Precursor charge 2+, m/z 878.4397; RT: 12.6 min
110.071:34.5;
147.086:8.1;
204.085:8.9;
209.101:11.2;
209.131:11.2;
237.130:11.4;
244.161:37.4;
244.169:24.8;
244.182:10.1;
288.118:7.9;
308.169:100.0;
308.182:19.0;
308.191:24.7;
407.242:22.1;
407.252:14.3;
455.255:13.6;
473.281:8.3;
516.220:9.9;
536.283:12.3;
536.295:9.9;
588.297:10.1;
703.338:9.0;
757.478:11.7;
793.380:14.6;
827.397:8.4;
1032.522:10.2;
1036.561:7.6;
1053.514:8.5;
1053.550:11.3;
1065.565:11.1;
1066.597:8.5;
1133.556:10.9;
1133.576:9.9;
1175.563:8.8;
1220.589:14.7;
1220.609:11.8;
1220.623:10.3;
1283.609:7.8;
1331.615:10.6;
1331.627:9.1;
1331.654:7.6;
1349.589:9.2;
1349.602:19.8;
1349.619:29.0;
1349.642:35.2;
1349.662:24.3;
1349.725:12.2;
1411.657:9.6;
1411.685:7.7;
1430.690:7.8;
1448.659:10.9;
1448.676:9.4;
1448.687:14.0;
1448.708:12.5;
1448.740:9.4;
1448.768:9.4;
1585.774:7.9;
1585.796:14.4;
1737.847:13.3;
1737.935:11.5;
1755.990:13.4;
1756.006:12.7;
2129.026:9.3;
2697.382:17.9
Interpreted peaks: y2 = 244.169; y5 = 473.281; y6 = 588.297; y7 = 703.338; y10 = 1032.522; y11 = 1133.556; y12 = 1220.589; y13 = 1349.619; y14 = 1448.687; y15 = 1585.774; y15^2+ = 793.380; b3 = 308.169; b4 = 407.242; b5 = 536.283; b8 = 827.397; b10 = 1053.550; b12 = 1283.609; b14 = 1411.657; y5-18 = 455.255; y13-18 = 1331.615; y14-18 = 1430.690; internal AH = 209.101; immonium H = 110.071
Potential peptides:
- VAHVESTCLLDDAGTPK 99%
Modified residues: none
Calculated monoisotopic mass: 1754.8509 Da
Precursor mass error: +7.9 ppm
Matched intensity: 43%
Bond coverage: 12 of 16
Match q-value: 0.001
Protein match: HLA class II histocompatibility antigen, DM beta chain (HLA-DMB, P28068)
Species: Homo sapiens
Observed mass: 1754.865 Da

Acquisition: Sample organism: Homo sapiens. Recorded for this sample: run type: fraction series; strain: IHW09060; material: HLA-homozygous B lymphoblastoid cells; medium: RPMI with 15% fetal bovine serum and sodium pyruvate; extract: HLA-DQ-bound peptides (SPVL3 antibody affinity eluate); fraction: RP-HPLC fraction 19. The peptides went into the measurement without being digested by a protease. Measured on TripleTOF 5600.